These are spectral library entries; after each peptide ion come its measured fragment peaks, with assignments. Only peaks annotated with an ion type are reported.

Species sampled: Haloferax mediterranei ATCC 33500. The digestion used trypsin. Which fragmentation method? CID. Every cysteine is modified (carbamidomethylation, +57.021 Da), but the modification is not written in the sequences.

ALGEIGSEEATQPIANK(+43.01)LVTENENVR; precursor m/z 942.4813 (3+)
72.079 : 19% Imm-V
86.096 : 18% Imm-L/I
87.055 : 16% Imm-N
157.133 : 26% a2+
185.129 : 31% b2+
300.156 : 18% int(LGE)
371.189 : 22% b4+
380.685 : 18% y6++
484.279 : 16% b5+
537.279 : 16% y9++
622.834 : 21% y10++
631.313 : 26% y5+
679.859 : 16% y11++
680.402 : 22% int(PIANK(+43.01)L)
760.356 : 18% y6+
811.921 : 23% y14-NH3++
820.440 : 54% y14++
861.401 : 100% y7+
933.479 : 15% b18++
957.450 : 22% b10+
960.467 : 58% y8+
1026.031 : 16% y18-H2O++
1073.555 : 39% y9+
1168.546 : 26% b12-H2O+
1186.545 : 39% b12+
1429.728 : 16% y12+
Certainty: 90%

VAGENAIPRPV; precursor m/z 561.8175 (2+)
70.064 : 11% Imm-P
72.080 : 51% Imm-V
86.096 : 9% Imm-L/I
143.118 : 33% a2+
171.113 : 30% b2+
215.136 : 21% y2+
254.159 : 9% int(PR)
383.729 : 6% y7++
454.187 : 8% b5-NH3+
468.292 : 100% y4+
476.758 : 7% y9++
525.238 : 8% b6-NH3+
542.260 : 19% b6+
552.808 : 8% prec-H2O++
581.373 : 14% y5+
638.314 : 18% b7-NH3+
652.415 : 22% y6+
655.341 : 25% b7+
766.452 : 21% y7+
952.521 : 10% y9+
Certainty: 99%